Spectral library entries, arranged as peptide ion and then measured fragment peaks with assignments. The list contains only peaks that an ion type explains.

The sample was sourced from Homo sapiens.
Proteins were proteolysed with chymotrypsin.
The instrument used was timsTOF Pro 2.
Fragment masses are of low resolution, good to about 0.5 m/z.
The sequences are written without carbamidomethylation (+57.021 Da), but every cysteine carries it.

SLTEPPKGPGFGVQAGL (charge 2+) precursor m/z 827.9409
(302.20,66) "b(3)"
(370.25,74) "y(4)-H2O"
(388.25,145) "y(4)"
(413.23,351) "b(4)-H2O"
(431.24,318) "b(4)"
(528.29,134) "b(5)"
(544.33,112) "y(6)"
(612.86,999) "y(13)++"
(698.38,160) "b(14)++"
(727.91,128) "y(15)++"
(733.90,492) "b(15)++"
(762.40,209) "b(16)++"
(775.44,64) "y(16)-H2O++"
(810.46,106) "b(8)"
(811.44,55) "b(8) isotope"
(902.48,95) "y(10)"
(1094.56,56) "b(11)-NH3"
(1168.58,60) "b(12)"
(1224.65,174) "y(13)"
(1267.64,95) "b(13)"
P(correct): 99%

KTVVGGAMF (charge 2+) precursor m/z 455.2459
(297.16,27) "y(2)"
(428.32,142) "b(4)"
(467.29,66) "b(5)-H2O"
(485.33,41) "b(5)"
(525.32,29) "b(6)-NH3"
(542.35,132) "b(6)"
(585.39,215) "a(7)"
(595.38,165) "b(7)-H2O"
(613.39,999) "b(7)"
(614.39,457) "b(7) isotope"
(716.43,112) "a(8)"
(726.41,66) "b(8)-H2O"
(744.42,607) "b(8)"
(745.29,40) "b(8) isotope"
P(correct): 99%

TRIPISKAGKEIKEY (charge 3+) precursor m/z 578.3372
(371.27,502) "b(3)"
(439.25,286) "y(3)"
(462.81,91) "b(9)++"
(518.00,999) "b(14)+++ or b(10)-H2O++"
(526.86,177) "b(10)++"
(553.40,229) "a(5)"
(563.36,138) "b(5)-H2O"
(572.69,426) "prec-H2O+++"
(581.40,514) "b(5)"
(582.37,214) "b(5) isotope"
(591.37,308) "b(11)++"
(640.43,123) "a(6)"
(647.91,445) "b(12)++"
(668.43,614) "b(6)"
(669.43,121) "b(6) isotope"
(681.36,141) "y(5)"
(711.96,543) "b(13)++"
(776.48,243) "b(14)++"
(796.51,210) "b(7)"
(809.44,105) "y(6)"
(866.46,371) "y(7)"
(937.49,229) "y(8)"
(938.51,176) "y(8) isotope"
P(correct): 99%